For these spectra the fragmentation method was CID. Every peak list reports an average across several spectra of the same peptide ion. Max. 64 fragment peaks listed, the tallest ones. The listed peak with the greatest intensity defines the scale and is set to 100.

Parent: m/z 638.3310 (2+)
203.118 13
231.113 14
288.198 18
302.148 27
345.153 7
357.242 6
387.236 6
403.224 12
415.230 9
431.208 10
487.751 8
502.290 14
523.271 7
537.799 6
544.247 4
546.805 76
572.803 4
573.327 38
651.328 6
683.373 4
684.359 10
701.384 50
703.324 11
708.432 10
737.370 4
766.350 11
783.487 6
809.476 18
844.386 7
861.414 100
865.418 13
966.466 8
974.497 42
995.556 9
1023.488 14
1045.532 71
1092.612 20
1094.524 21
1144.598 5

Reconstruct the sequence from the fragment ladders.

The 2+ precursor at m/z 638.3310 corresponds to a neutral mass of 1274.647 Da.

y series, read from the C-terminus, starting from water plus a proton (19.018):
y2 288.198: +269.180 = tentatively L/I + R, order unknown
y3 403.224: +115.026 = D
y4 502.290: +99.066 = V
y5 573.327: +71.037 = A
y6 701.384: +128.057 = Q
y(n) 861.414: +160.030 = tentatively C + G, order unknown
y(n) 974.497: +113.083 = L/I
y(n) 1045.532: +71.035 = A
y(n) 1144.598: +99.066 = V
From the final y ion to the whole peptide (MH+): 131.06 = M

b series, N-terminal residue first, counted from a proton (1.007):
b2 231.113: +230.106 = tentatively E + T, or M + V, order unknown
b3 302.148: +71.035 = A
b4 415.230: +113.082 = L/I
b(n) 703.324: +288.094 = a stretch that the mass alone does not identify

The steps fix MVAL[gap 160.030]QAVD[gap 269.180], where a mass stands for residues that they leave open. L = Leu or Ile.

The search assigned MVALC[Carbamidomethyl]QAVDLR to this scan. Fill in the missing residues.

160.030 = C[Carbamidomethyl] (calculated 160.031)
269.180 = LR (calculated 269.185)
The peptide's calculated mass is 1274.648 Da.

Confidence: very high, 99%
Peaks accounted for: a2 (203.118) | b2 (231.113) | y2 (288.198) | b3 (302.148) | internal ALC[Carbamidomethyl] (345.153) | a4 (387.236) | y3 (403.224) | b4 (415.230) | y7²⁺ (431.208) | y8²⁺ (487.751) | y4 (502.290) | y9²⁺ (523.271) | y10²⁺ (572.803) | y5 (573.327) | y6-H2O (683.373) | y6-NH3 (684.359) | y6 (701.384) | b6 (703.324) | y7-NH3 (844.386) | y7 (861.414) | y8 (974.497) | y9 (1045.532) | y10 (1144.598)